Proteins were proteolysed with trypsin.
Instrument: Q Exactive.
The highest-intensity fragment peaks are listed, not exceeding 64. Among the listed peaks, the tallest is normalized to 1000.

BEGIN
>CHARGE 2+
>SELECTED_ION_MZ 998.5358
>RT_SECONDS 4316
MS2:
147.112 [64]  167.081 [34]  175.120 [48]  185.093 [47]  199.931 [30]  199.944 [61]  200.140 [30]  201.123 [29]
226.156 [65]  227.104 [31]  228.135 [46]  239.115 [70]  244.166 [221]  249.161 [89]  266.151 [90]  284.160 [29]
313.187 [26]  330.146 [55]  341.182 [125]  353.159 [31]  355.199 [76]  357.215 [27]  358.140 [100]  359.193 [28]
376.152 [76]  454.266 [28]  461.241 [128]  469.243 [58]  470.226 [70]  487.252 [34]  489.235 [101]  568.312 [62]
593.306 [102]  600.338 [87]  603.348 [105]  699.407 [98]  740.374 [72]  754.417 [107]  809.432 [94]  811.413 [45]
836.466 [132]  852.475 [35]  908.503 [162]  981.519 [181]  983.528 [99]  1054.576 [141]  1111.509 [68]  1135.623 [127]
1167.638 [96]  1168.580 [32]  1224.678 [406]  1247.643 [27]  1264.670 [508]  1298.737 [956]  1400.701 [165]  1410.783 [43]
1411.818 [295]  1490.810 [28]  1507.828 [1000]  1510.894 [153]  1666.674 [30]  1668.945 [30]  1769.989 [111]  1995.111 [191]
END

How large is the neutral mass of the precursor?
The neutral mass is 1995.057 Da, from (m/z − 1.00728) × 2.

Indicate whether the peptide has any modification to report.
Yes: cyclisation to pyroglutamate on the N-terminus.

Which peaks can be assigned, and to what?
1507.828 → y14
1224.678 → y11
244.166 → y2
1054.576 → y9
836.466 → y7
461.241 → a4
341.182 → int PSVG
754.417 → y14²⁺
489.235 → b4
358.140 → b3-H2O
983.528 → y8
699.407 → y6
266.151 → int PSV-H2O
600.338 → y5
355.199 → y3-H2O
376.152 → b3
226.156 → y2-H2O
147.112 → y1
185.093 → a2
1410.783 → y13
284.160 → int PSV
1490.810 → y14-NH3
454.266 → int PSVGI
357.215 → int SVGI

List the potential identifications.
[Gln->pyro-Glu]-QTYIPSVGIAFHVNLEPK
How sure: very likely, 85%
Competing matches: [Gln->pyro-Glu]-QTYIPSVGIAFHVLNEPK [long shot, 15%]
These differ by one swap of neighbours.

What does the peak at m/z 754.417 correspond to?
m/z 754.417 is assigned as y14²⁺, that is, the last 14 residues (PSVGIAFHVNLEPK), charge 2+.

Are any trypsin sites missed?
No, none.